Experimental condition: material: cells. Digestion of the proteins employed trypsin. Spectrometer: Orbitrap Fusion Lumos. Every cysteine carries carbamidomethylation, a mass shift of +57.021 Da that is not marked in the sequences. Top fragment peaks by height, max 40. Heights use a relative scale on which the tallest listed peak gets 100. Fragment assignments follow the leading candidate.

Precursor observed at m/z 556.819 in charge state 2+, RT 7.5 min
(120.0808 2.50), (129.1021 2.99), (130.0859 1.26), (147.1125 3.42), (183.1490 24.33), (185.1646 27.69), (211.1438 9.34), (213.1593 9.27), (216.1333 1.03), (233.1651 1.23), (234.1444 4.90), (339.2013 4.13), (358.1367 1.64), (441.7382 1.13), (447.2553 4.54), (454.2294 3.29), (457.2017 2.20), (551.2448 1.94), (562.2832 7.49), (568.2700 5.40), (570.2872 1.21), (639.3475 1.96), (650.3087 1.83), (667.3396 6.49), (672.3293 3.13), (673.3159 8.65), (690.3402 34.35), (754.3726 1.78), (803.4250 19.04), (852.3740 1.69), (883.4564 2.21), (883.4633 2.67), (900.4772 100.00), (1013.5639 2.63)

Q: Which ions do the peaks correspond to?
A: [(900.48, "y8"), (690.34, "y6"), (185.16, "a2"), (183.15, "LP-CO internal"), (803.43, "y7"), (211.14, "LP internal"), (213.16, "b2"), (673.32, "y6-NH3"), (562.28, "y5"), (667.34, "PIQDNV internal"), (568.27, "PIQDN internal"), (234.14, "y2"), (447.26, "y4"), (339.20, "PIQ internal"), (147.11, "y1"), (454.23, "PIQD internal"), (672.33, "y6-H2O"), (129.10, "y1-H2O"), (1013.56, "y9"), (883.46, "y8-NH3"), (457.20, "QDNV internal"), (358.14, "QDN internal"), (130.09, "y1-NH3"), (441.74, "y8-H2O^2"), (216.13, "y2-H2O")]

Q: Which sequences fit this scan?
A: VLPIQDNVSK 99%

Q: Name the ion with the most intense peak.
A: Assignment for m/z 900.4772: y8, i.e. the last 8 residues (PIQDNVSK), charge 1+.